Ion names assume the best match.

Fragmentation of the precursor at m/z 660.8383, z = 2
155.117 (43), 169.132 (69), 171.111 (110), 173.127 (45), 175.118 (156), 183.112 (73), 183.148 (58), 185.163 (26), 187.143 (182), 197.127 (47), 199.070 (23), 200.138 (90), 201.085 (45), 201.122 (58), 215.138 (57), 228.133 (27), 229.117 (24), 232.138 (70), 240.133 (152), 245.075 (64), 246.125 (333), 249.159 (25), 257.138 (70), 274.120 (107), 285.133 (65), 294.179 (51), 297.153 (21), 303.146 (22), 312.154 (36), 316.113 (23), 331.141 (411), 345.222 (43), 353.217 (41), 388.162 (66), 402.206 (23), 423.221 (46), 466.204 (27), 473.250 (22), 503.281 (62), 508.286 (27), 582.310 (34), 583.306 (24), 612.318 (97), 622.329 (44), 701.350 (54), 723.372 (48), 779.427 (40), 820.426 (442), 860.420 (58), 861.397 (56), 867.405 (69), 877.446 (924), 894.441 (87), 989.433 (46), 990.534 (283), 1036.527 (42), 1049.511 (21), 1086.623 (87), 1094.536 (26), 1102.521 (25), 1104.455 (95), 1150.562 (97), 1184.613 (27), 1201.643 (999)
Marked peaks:
175.118 y1
232.138 y2
345.222 y3
508.286 y4
622.329 y5
723.372 y6
820.426 y7
877.446 y8
990.534 y9
1150.562 y10
171.111 b2
331.141 b3
402.206 y7-NH3²⁺
860.420 y8-NH3
303.146 a3
246.125 internal IC[Carbamidomethyl]-CO
274.120 internal IC[Carbamidomethyl]
Interpretation: GIC[Carbamidomethyl]LGPTNYLGR (prob. 99%)
PTMs: carbamidomethylation on C3
Precursor mass error: -2.7 ppm
Share of listed intensity explained: 48%
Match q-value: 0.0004
Stretches of unproven order: G1-I2

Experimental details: Protease used: trypsin. Mass spectrometer: Q Exactive.